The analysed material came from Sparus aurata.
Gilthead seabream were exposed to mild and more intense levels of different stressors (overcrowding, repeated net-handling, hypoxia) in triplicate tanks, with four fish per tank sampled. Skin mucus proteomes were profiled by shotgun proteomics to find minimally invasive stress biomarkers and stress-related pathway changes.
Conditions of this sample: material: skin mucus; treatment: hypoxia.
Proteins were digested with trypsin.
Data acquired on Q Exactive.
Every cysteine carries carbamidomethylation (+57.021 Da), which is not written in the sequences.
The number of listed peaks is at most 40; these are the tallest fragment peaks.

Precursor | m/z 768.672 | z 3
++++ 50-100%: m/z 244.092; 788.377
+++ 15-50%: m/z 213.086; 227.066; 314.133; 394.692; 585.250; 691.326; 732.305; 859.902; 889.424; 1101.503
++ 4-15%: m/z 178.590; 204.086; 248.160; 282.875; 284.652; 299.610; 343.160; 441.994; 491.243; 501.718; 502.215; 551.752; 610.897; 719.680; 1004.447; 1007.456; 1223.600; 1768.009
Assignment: DQVEEKDEETPDTPAENETK
Confidence in the match: 90%
Elemental formula: C93H146N24O44 | Theoretical neutral mass: 2302.9925 Da | Matched intensity: 66% | Bonds covered: 9 of 19 | Residues the ladder does not order: D1-Q2, E4-T10, A15-E16, N17-E18, T19-K20
Peak identities:
| m/z | ion |
|---|---|
| 213.086 | int. PD |
| 227.066 | b2-17 |
| 244.092 | b2 |
| 248.160 | y2 |
| 314.133 | int. TPD |
| 343.160 | b3 |
| 394.692 | y7^2 |
| 491.243 | y4 |
| 502.215 | int. EEKD |
| 691.326 | y6 |
| 788.377 | y7 |
| 889.424 | y8 |
| 1004.447 | y9 |
| 1101.503 | y10 |